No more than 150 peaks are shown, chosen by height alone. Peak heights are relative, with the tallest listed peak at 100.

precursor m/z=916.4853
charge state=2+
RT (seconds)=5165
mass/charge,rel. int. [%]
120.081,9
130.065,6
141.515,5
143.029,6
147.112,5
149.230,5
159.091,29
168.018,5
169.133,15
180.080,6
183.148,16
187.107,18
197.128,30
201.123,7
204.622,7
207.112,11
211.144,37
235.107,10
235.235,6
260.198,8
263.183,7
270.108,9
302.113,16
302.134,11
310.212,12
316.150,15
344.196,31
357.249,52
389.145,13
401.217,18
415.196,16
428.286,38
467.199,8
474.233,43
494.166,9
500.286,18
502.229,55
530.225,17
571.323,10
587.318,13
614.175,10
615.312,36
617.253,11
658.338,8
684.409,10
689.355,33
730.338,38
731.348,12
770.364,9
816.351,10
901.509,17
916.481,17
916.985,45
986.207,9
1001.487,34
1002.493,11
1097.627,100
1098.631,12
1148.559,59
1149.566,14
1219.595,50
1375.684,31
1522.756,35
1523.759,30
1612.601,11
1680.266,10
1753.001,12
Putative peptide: IPVFGVAFGSQADDAPLK [0.99]
Monoisotopic mass: 1830.9516 Da
Error: +2.4 ppm
Protein's organism: Candidatus Thiodictyon
Neutral mass: 1830.956 Da
Stretches of unproven order: I1-P2, G5-V6, G9-A12
Assigned peaks: 120.081 -> imm(F); 147.112 -> y1; 183.148 -> a2; 211.144 -> b2; 260.198 -> y2; 310.212 -> b3; 344.196 -> internal PVF; 357.249 -> y3; 401.217 -> internal PVFG; 428.286 -> y4; 500.286 -> internal PVFGV; 571.323 -> internal PVFGVA; 658.338 -> y6; 684.409 -> b7; 916.481 -> p^2; 1001.487 -> y10; 1002.493 -> y10+i; 1148.559 -> y11; 1149.566 -> y11+i; 1219.595 -> y12; 1375.684 -> y14; 1522.756 -> y15; 1523.759 -> y15+i

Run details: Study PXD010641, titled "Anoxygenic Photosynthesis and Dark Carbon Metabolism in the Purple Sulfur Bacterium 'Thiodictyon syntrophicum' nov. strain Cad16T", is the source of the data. This sample is of Candidatus Thiodictyon syntrophicum str. Cad16 origin. Experimental condition: strain: Cad16T; genome: GCA_002813775.1; material: cells from in situ dialysis bag culture; medium: autotrophic Pfennig's medium II; setting: Lake Cadagno chemocline, in situ. Protein digestion was performed with trypsin. Acquired on Q Exactive with HCD.